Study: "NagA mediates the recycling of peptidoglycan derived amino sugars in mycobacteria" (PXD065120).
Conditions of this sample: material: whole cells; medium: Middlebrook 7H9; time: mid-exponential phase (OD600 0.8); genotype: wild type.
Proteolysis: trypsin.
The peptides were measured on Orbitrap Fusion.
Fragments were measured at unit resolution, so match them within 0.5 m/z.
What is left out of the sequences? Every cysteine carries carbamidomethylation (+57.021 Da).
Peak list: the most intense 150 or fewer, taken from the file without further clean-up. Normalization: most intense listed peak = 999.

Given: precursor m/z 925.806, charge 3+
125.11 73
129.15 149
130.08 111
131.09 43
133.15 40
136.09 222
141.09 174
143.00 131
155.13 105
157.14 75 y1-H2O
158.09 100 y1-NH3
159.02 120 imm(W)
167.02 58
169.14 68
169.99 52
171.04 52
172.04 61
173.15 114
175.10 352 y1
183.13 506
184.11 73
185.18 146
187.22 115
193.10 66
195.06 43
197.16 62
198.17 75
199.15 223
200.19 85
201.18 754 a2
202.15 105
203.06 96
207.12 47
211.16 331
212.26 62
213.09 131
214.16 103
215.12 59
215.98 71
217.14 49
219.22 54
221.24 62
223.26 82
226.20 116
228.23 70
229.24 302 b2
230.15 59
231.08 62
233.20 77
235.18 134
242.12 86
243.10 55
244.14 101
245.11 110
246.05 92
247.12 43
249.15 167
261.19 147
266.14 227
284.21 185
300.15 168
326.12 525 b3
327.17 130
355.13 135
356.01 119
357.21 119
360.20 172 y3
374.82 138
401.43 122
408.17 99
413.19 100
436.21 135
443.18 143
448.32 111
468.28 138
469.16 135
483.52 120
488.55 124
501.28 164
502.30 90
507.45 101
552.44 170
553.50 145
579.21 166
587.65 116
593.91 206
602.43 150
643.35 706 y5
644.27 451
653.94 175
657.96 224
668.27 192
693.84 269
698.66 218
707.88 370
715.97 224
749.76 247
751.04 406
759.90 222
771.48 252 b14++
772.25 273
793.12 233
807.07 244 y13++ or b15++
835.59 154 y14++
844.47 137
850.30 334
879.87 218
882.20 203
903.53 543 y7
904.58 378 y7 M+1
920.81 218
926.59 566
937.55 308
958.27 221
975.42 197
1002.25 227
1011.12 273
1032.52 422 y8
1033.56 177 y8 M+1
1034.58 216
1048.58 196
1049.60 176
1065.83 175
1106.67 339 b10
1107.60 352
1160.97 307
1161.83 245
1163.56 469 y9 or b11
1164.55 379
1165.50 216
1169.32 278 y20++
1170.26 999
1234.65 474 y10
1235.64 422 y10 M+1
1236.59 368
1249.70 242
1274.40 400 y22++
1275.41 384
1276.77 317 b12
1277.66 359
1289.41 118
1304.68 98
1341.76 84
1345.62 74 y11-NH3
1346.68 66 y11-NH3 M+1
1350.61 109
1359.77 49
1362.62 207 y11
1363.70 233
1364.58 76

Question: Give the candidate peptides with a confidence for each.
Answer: DLPIPGRELDGIHQAMEFLPWANR (confidence 99%)